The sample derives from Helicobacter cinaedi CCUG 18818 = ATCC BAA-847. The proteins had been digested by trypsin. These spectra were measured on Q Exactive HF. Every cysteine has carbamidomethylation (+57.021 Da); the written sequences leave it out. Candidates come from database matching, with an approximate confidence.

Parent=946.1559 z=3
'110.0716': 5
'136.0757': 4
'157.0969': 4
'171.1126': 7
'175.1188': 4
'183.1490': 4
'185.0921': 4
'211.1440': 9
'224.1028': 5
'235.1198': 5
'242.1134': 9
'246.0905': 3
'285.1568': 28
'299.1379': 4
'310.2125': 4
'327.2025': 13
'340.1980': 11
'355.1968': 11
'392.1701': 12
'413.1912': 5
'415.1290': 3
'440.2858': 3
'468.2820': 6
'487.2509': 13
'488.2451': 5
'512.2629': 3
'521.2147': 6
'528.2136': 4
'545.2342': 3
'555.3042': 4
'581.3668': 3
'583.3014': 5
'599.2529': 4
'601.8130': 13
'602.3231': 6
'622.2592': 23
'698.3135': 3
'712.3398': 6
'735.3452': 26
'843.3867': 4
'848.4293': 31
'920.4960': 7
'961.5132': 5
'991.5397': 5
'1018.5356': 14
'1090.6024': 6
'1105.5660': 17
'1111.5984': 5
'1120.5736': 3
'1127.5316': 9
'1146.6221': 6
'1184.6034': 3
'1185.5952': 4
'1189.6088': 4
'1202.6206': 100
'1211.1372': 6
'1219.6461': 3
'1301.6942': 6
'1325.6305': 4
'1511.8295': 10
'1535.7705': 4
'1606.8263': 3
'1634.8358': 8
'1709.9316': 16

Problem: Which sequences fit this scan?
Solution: LGNMEAVQFHPTPLVPSGILLTEGCR
Confidence in the match: high
Runners-up: none

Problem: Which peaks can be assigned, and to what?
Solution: 110.0716 immonium H, 157.0969 internal-PS-CO, 171.1126 b2, 175.1188 y1, 183.1490 internal-PL-CO, 185.0921 internal-PS, 211.1440 internal-PL, 224.1028 internal-PSG-H2O, 235.1198 internal-HP, 242.1134 internal-PSG, 246.0905 internal-NM, 285.1568 b3, 310.2125 internal-PLV, 355.1968 internal-PSGI, 392.1701 y3, 413.1912 internal-QFH, 468.2820 internal-PSGIL, 512.2629 internal-VQFH, 521.2147 y4, 528.2136 b5-NH3, 545.2342 b5, 581.3668 internal-PSGILL, 599.2529 b6-NH3, 601.8130 y11++, 622.2592 y5, 698.3135 b7-NH3, 735.3452 y6, 848.4293 y7, 961.5132 y8, 1018.5356 y9, 1105.5660 y10, 1127.5316 b10, 1146.6221 y21++, 1184.6034 y11-H2O, 1185.5952 y11-NH3, 1202.6206 y11, 1211.1372 y22++, 1301.6942 y12, 1325.6305 b12, 1511.8295 y14, 1535.7705 b14, 1634.8358 b15, 1709.9316 y16

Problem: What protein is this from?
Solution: Fumarate reductase flavoprotein subunit (frdA, A0AAI8MPC7), residues 248 to 273.